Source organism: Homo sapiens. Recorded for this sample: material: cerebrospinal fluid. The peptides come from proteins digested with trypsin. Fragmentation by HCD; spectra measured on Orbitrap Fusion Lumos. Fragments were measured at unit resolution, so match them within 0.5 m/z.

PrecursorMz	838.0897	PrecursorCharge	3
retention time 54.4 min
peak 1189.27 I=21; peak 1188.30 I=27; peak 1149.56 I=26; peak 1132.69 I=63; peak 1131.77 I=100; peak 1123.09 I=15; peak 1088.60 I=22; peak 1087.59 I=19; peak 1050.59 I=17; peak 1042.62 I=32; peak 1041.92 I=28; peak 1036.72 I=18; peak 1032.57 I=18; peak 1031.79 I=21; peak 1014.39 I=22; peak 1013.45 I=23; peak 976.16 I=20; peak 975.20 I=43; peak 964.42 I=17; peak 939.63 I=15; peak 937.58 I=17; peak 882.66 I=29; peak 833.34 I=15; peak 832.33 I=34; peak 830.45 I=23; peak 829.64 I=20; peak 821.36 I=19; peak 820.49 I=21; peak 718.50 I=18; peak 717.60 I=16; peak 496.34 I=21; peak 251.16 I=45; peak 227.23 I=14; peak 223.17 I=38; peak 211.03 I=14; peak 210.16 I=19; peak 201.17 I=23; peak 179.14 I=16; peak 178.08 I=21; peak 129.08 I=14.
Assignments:
- 129.08: y1-H2O
- 223.17: a2
- 251.16: b2
- 496.34: y4
- 832.33: precursor-H2O³⁺
- 964.42: b17-H2O²⁺
- 975.20: y17²⁺
- 1031.79: y18²⁺
- 1131.77: y20²⁺
- 1188.30: y21²⁺
First choice: HLSLLTTLSNRVC(cam)SQ(deam)YAAYGEK
Assignment confidence: 0.40
Other candidates: HLSLLTTLSN(deam)RVC(cam)SQYAAYGEK - 0.25
The fragments leave the site open.
Precursor neutral mass: 2511.247 Da